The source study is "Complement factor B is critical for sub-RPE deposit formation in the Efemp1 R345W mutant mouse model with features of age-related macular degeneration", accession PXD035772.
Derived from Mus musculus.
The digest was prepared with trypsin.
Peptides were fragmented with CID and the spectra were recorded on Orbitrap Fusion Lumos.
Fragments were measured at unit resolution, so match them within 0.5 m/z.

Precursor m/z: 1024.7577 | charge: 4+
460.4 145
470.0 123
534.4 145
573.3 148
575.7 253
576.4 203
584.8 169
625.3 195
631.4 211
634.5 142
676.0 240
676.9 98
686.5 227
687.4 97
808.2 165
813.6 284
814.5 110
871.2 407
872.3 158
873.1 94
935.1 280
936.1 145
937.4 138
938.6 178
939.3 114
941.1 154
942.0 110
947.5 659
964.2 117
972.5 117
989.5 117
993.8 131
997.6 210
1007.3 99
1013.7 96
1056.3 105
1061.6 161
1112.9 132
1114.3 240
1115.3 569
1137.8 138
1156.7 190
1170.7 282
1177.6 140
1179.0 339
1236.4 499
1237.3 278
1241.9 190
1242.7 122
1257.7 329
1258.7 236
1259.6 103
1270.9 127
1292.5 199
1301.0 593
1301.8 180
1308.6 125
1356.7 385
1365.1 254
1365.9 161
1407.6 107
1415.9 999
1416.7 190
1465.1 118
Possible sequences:
1. (tmt)-DDILHDETVTQEDQGQGLEEK(tmt)PVGEEDSQQLR 0.99
PTMs: a TMT 6/10/11-plex tag on the N-terminus and a TMT 6/10/11-plex tag on K21; Elemental formula: C165[13C]8H277N45[15N]2O67; Error: +2.3 ppm; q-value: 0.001; Organism: Mus musculus; Precursor neutral mass: 4095.002 Da
Fragment annotation:
631.4: y5
1061.6: y9
1257.7: y11
808.2: y12^2
993.8: y15^2
1179.0: y19^2
1236.4: y20^2
1301.0: y21^2
1365.1: y22^2
1465.1: y24^2
1137.8: y28^3
460.4: b2
573.3: b3
686.5: b4
938.6: b6
470.0: b6^2
534.4: b7^2
584.8: b8^2
634.5: b9^2
813.6: b12^2
871.2: b13^2
935.1: b14^2
1056.3: b17^2
1112.9: b18^2
1241.9: b20^2
947.5: b21^3
687.4: b4 isotope
1258.7: y11 isotope